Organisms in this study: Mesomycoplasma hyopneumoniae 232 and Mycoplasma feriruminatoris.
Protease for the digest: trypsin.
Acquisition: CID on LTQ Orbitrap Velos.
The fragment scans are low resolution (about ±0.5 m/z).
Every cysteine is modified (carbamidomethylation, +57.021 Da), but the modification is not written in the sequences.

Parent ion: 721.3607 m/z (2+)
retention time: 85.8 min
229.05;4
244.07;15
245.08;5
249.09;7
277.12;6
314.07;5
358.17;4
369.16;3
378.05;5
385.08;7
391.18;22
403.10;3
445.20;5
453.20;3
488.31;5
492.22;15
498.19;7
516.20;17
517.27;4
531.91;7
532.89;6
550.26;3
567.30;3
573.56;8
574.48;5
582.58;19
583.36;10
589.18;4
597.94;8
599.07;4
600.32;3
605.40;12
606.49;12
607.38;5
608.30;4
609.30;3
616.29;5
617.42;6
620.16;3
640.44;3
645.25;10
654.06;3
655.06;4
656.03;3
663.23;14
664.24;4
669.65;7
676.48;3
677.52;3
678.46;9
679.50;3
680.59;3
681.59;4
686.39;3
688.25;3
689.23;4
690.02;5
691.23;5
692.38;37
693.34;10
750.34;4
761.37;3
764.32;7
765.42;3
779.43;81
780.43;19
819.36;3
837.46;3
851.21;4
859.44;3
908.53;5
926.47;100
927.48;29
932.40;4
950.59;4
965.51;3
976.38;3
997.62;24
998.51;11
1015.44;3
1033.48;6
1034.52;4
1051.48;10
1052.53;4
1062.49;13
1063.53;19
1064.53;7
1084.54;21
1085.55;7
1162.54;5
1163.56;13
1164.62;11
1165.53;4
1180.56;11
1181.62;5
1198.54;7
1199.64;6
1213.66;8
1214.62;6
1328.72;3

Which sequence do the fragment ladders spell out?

The 2+ precursor at m/z 721.3607 corresponds to a neutral mass of 1440.707 Da.

Beginning at water plus a proton (19.018), read the y ions from the C-terminus:
y2 244.07: +225.05 = possibly K/Q + P
y3 391.18: +147.11 = F
y4 492.22: +101.04 = T
y5 605.40: +113.18 = L/I
y6 692.38: +86.98 = S
y7 779.43: +87.05 = S
y8 926.47: +147.04 = F
y9 997.62: +71.15 = A
y10 1084.54: +86.92 = S
y11 1213.66: +129.12 = E
From the last y ion up to MH+: 228.05 = possibly D + L/I, or E + V, or M + P, or N + N

b series from the N-terminal end, starting value H+ (1.007):
b2 229.05: +228.04 = possibly D + L/I, or E + V, or M + P, or N + N
b3 358.17: +129.12 = E
b4 445.20: +87.03 = S
b5 516.20: +71.00 = A
b6 663.23: +147.03 = F
b7 750.34: +87.11 = S
b8 837.46: +87.12 = S
b10 1051.48: +214.02 = possibly D + V, or L/I + T
b11 1198.54: +147.06 = F
Between the last b ion and the whole peptide (MH+ - H2O): 225.16 = possibly K/Q + P

These steps get as far as <gap 228.04>ESAFSSLTF<gap 225.05>, leaving the gaps open. Any L could be I.

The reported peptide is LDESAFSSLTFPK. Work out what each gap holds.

LD weighs 228.111, for the gap of 228.04.
PK weighs 225.148, for the gap of 225.05.
The whole peptide comes to 1440.714 Da, against 1440.707 measured.

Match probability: 90%
Annotated peaks: 926.47 -> y8 | 779.43 -> y7 | 692.38 -> y6 | 927.48 -> y8 M+1 | 997.62 -> y9 | 391.18 -> y3 | 1084.54 -> y10 | 780.43 -> y7 M+1 | 516.20 -> b5 | 244.07 -> y2 | 492.22 -> y4 | 663.23 -> b6 | 605.40 -> y5 | 1180.56 -> b11-H2O | 998.51 -> y9 M+1 | 645.25 -> b6-H2O | 1051.48 -> b10 | 693.34 -> y6 M+1 | 1213.66 -> y11 | 498.19 -> b5-H2O | 1085.55 -> y10 M+1 | 1198.54 -> b11 | 1033.48 -> b10-H2O | 1199.64 -> b11 M+1 | 1214.62 -> y11 M+1 | 445.20 -> b4 | 488.31 -> a5 | 908.53 -> y8-H2O | 1181.62 -> b11-H2O M+1 | 750.34 -> b7 | 1052.53 -> b10 M+1 | 664.24 -> b6 M+1 | 229.05 -> b2 | 932.40 -> b9-H2O | 1034.52 -> b10-H2O M+1 | 517.27 -> b5 M+1 | 358.17 -> b3 | 761.37 -> y7-H2O | 837.46 -> b8 | 819.36 -> b8-H2O